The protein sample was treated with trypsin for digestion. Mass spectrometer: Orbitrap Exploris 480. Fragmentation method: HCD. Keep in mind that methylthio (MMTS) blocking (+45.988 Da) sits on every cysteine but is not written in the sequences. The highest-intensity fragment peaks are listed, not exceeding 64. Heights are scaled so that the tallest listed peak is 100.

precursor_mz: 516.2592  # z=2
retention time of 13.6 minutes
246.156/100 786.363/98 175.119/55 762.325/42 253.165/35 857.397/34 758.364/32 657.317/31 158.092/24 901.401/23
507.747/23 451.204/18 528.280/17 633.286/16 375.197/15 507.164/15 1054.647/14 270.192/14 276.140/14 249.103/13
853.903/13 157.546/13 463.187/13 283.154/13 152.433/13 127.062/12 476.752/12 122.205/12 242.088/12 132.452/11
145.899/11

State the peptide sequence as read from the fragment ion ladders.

The 2+ precursor at m/z 516.2592 corresponds to a neutral mass of 1030.504 Da.

Reading the y ions from the C-terminus, with water plus a proton (19.018) as the start:
y1 175.119: +156.101 = R
y2 246.156: +71.037 = A
y3 375.197: +129.041 = E
y5 633.286: +258.089 = a mass that would fit E + E
y6 762.325: +129.039 = E
Remaining mass between the last y ion and MH+: 269.19 = tentatively L/I + R, order unknown

b series | from N-terminus | start H+ (1.007):
b2 270.192: +269.185 = tentatively L/I + R, order unknown
b4 528.280: +258.088 = a mass that would fit E + E
b5 657.317: +129.037 = E
b6 786.363: +129.046 = E
b7 857.397: +71.034 = A
From: last b ion; to: whole peptide (MH+ - H2O); difference: 156.10 = R

Across the two ladders, b 528.280 to the complement of y 633.286: 129.05 = E

Reading, N- to C-terminus: {269.185}EEEEAR (unresolved stretches are given as masses).

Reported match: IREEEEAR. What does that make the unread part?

IR accounts for the 269.185 gap (calc. 269.185).
The whole peptide comes to 1030.504 Da, against 1030.504 measured.

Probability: 0.99
Marked peaks:
158.092: y1-NH3
175.119: y1
246.156: y2
253.165: b2-NH3
270.192: b2
375.197: y3
451.204: y7-NH3^2
507.747: precursor-NH3^2
528.280: b4
633.286: y5
657.317: b5
758.364: a6
762.325: y6
786.363: b6
857.397: b7
901.401: y7-NH3